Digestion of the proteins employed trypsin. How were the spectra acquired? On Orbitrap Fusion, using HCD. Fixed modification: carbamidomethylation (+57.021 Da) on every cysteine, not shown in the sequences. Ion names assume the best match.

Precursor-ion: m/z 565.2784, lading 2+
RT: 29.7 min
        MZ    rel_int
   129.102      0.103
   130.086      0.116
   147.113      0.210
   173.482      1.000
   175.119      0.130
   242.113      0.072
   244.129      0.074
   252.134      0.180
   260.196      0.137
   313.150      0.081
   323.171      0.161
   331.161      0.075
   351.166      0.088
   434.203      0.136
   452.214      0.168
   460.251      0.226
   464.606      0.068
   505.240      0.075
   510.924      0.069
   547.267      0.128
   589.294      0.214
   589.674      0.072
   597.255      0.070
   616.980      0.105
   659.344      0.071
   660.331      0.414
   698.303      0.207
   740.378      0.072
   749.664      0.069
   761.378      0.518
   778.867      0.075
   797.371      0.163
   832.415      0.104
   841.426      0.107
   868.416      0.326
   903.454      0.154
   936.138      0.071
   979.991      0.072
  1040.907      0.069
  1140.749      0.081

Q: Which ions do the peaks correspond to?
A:
175.12 → y1 +R
460.25 → y4 +AVD
589.29 → y5 +E
660.33 → y6 +A
761.38 → y7 +T
832.42 → y8 +A
903.45 → y9 +A
351.17 → b4-H2O
452.21 → b5-H2O
244.13 → int. AAT

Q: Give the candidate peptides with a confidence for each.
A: {"EPAATAEAVDR": "99%"}
Apparently also in the isolation window: ASTAVTTDM(ox)SK (2+, m/z 564.27): y1 147.11, b4 331.16, y5 597.26, y6 698.30, y7 797.37